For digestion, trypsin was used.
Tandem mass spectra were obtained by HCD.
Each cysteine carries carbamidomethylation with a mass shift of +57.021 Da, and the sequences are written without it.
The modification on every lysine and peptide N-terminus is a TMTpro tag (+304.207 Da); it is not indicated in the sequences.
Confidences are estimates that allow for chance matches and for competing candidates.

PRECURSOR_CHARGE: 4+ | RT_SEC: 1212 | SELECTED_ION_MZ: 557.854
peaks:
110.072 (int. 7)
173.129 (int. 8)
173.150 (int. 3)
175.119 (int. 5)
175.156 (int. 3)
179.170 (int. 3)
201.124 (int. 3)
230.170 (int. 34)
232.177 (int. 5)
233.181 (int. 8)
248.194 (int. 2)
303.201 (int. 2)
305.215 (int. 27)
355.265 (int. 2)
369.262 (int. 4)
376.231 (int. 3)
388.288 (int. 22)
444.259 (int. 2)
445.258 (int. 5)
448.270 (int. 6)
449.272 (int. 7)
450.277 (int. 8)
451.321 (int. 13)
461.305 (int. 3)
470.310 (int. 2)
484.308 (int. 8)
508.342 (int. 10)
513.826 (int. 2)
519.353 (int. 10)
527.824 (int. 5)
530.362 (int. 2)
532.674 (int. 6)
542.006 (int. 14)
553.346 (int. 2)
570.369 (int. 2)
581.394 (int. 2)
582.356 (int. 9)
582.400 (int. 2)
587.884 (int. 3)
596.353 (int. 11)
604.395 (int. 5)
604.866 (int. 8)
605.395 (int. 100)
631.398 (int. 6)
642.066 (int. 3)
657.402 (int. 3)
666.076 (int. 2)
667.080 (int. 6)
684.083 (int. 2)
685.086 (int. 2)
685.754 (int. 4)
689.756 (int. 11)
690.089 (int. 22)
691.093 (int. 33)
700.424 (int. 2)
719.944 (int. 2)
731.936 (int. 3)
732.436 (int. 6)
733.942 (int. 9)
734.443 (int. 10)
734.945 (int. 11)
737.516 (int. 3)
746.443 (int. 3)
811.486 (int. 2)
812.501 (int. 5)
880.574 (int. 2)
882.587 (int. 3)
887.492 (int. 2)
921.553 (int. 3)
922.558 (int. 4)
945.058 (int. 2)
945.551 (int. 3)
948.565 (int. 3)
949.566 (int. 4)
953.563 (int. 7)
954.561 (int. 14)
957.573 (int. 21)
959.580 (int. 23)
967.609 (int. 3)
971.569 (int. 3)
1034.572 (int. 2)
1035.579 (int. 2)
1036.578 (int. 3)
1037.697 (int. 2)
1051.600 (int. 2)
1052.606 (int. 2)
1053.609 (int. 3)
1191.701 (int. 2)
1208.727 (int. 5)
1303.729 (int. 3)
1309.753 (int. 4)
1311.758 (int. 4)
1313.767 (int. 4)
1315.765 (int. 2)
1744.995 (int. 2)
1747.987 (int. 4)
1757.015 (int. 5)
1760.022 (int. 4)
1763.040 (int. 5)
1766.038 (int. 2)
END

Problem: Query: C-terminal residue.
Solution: K, lysine.

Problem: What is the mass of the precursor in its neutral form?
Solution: Multiplying (m/z − 1.00728) by 4 gives a neutral mass of 2227.387 Da.

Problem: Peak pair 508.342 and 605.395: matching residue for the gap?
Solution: The interval measures 97.053 and matches proline (P), residue mass 97.053.

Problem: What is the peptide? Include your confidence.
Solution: KTESHKPGK
Confidence: high, 99%

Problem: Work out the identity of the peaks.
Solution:
ion	m/z
y1	451.321
y2	508.342
y3	605.395
y3++	303.201
y4	1037.697
y4++	519.353
y5++	587.884
y6++	631.398
y8++	746.443
b1	737.516
b1++	369.262
b3	967.609
b3++	484.308
b4++	527.824
b5	1191.701
b5++	596.353
b6++	812.501
b6+++	542.006
precursor-H2O++++	553.346
internal SHK	657.402
imm H	110.072
intact tag	305.215

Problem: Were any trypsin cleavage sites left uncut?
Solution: 1 altogether: after K1.

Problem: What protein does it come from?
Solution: Histone H2A type 2-B (H2AC21, Q8IUE6, Homo sapiens), residues 120 to 128.

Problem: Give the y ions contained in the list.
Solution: y1, y2, y3, y4, y5, y6 and y8.

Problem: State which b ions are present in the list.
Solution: b1, b3, b4, b5 and b6.